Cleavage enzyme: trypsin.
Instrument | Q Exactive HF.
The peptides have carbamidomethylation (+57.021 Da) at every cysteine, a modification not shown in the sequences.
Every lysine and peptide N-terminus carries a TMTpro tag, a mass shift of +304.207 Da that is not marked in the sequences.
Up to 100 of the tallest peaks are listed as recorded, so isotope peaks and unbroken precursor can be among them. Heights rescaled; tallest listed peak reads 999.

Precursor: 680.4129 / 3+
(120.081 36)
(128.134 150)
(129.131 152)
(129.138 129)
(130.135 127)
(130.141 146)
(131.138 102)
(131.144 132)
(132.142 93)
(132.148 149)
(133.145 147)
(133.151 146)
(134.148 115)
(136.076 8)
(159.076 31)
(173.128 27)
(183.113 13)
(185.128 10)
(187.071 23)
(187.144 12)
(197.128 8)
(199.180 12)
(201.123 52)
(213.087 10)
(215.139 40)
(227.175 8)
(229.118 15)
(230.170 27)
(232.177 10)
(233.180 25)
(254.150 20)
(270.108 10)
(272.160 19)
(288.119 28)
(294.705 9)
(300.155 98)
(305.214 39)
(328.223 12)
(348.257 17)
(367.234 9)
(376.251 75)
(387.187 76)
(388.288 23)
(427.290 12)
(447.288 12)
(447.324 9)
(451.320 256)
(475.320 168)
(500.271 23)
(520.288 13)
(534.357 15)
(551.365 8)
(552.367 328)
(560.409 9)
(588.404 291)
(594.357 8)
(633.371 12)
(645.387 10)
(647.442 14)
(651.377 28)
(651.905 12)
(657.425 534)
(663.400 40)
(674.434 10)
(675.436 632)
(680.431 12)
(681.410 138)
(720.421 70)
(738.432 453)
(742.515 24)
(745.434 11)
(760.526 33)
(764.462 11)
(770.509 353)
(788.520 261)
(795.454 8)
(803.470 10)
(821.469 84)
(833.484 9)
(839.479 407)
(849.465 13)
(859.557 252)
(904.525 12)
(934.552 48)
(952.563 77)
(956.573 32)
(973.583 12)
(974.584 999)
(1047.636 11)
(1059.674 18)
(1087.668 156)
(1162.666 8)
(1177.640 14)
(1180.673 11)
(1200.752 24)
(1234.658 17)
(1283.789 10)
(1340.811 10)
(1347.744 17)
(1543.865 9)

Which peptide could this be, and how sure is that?
AVLSIADLLTGETK (confidence 0.99)

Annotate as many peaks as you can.
128.134 = reporter, 129.131 = reporter, 129.138 = reporter, 130.135 = reporter, 130.141 = reporter, 131.138 = reporter, 131.144 = reporter, 132.142 = reporter, 132.148 = reporter, 133.145 = reporter, 133.151 = reporter, 134.148 = reporter, 159.076 = internal TG, 173.128 = internal LS-28, 183.113 = internal LS-18, 185.128 = internal IA, 187.071 = internal AD, 187.144 = internal LT-28, 197.128 = internal LT-18, 199.180 = internal LL-28, 201.123 = internal LS, 215.139 = internal LT, 227.175 = internal LL, 229.118 = internal DL, 254.150 = internal SIA-18, 270.108 = internal TGE-18, 272.160 = internal SIA, 288.119 = internal TGE, 300.155 = internal IAD, 305.214 = intact tag, 328.223 = internal LLT, 348.257 = a1, 376.251 = b1, 387.187 = internal SIAD, 447.324 = a2, 451.320 = y1, 475.320 = b2, 534.357 = y2-18, 552.367 = y2, 560.409 = a3, 588.404 = b3, 647.442 = a4, 657.425 = b4-18, 663.400 = y3-18, 675.436 = b4, 720.421 = y4-18, 738.432 = y4, 760.526 = a5, 770.509 = b5-18, 788.520 = b5, 821.469 = y5-18, 839.479 = y5, 859.557 = b6, 934.552 = y6-18, 952.563 = y6, 956.573 = b7-18, 974.584 = b7, 1047.636 = y7-18, 1059.674 = a8, 1087.668 = b8, 1162.666 = y8-18, 1180.673 = y8, 1200.752 = b9, 1283.789 = b10-18, 1340.811 = b11-18

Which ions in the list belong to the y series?
y1, y2, y4, y5, y6 and y8.

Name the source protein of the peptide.
Dedicator of cytokinesis protein 4 (Dock4, A0A8I5ZNR8), residues 304 to 317.

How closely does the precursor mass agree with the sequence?
The calculated m/z comes out at 680.4130, for an error of -0.1 ppm.